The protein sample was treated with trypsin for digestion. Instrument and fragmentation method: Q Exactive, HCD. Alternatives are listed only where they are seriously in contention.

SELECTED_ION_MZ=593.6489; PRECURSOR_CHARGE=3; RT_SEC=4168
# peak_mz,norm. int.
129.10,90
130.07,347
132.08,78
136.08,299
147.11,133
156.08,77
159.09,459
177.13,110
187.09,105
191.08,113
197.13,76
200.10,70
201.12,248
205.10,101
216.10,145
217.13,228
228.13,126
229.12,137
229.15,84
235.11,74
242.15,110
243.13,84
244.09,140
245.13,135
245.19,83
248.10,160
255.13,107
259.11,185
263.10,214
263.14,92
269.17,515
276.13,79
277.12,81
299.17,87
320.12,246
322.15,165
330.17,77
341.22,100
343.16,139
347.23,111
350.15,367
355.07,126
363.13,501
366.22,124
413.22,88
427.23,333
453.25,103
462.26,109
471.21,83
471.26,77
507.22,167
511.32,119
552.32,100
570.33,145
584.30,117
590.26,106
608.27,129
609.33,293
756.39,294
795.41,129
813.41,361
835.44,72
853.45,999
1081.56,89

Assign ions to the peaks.
y1	147.11
y3	347.23
y4	462.26
y5	609.33
y6	756.39
y7	853.45
y7^2	427.23
y9	1081.56
b6	570.33
b8	813.41
y1-H2O	129.10
y2-NH3	229.15
y7-H2O	835.44
b6-H2O	552.32
b8-H2O	795.41
AQV internal	299.17
VQD internal	343.16
PFFD internal	507.22
PFFDT internal	608.27

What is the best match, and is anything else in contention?
LGTAQVQDLPFFDTVK, secure